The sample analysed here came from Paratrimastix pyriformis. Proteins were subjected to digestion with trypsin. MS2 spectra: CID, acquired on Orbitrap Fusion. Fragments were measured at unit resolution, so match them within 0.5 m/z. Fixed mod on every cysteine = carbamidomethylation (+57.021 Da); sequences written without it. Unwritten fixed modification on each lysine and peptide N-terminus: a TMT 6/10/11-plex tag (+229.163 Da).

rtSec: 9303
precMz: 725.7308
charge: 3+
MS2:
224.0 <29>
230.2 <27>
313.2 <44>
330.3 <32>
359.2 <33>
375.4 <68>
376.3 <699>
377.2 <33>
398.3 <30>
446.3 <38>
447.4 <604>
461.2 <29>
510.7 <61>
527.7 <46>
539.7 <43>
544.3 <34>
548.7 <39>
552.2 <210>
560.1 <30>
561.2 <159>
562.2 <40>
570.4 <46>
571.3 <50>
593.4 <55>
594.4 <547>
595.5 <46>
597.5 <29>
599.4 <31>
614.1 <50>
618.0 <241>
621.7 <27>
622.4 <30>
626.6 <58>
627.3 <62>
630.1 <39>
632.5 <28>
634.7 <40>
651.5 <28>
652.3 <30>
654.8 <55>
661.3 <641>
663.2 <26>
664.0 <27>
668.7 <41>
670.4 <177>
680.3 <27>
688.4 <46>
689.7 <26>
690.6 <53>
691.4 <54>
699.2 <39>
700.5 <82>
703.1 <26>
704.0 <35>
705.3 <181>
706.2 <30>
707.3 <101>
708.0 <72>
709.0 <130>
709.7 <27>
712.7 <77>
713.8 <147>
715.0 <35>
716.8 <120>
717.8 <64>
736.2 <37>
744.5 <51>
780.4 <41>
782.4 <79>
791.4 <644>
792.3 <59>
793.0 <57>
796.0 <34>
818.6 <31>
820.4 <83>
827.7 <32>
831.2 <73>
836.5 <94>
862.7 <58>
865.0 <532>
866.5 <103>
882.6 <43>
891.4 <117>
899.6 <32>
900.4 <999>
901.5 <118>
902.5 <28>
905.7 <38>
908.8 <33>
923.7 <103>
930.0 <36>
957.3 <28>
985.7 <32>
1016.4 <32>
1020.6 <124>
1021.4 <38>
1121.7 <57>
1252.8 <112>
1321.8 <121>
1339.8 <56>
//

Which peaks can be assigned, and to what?
376.3 [y1 +K], 447.4 [y2 +A], 594.4 [y3 +F], 836.5 [y5 +LE], 923.7 [y6 +S], 930.0 [y15^2+], 544.3 [b4], 707.3 [b5 +Y], 820.4 [b6 +I], 1020.6 [b8 +AE], 1121.7 [b9 +T], 561.2 [b9^2+], 1252.8 [b10 +M], 1339.8 [b11 +S], 670.4 [b11^2+], 791.4 [b13^2+ +LE], 865.0 [b14^2+ +F], 900.4 [b15^2+ +A], 705.3 [y4-H2O], 552.2 [b9-H2O^2+], 618.0 [b10-H2O^2+], 1321.8 [b11-H2O], 661.3 [b11-H2O^2+], 891.4 [b7 or b15-H2O^2+], 377.2 [y1 isotope], 595.5 [y3 isotope], 706.2 [y4-H2O isotope], 1021.4 [b8 isotope]

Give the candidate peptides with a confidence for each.
SLGGYIAETMSLEFAK
Estimated probability: 99%

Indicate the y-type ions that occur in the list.
y1, y2, y3, y5, y6 and y15.

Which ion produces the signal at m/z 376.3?
The peak at m/z 376.3 is y1: the last residue (K), charge 1+.

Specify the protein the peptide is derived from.
Uncharacterized protein (PAPYR_6354, A0ABQ8UFN8), residues 266 to 281.

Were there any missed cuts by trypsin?
None.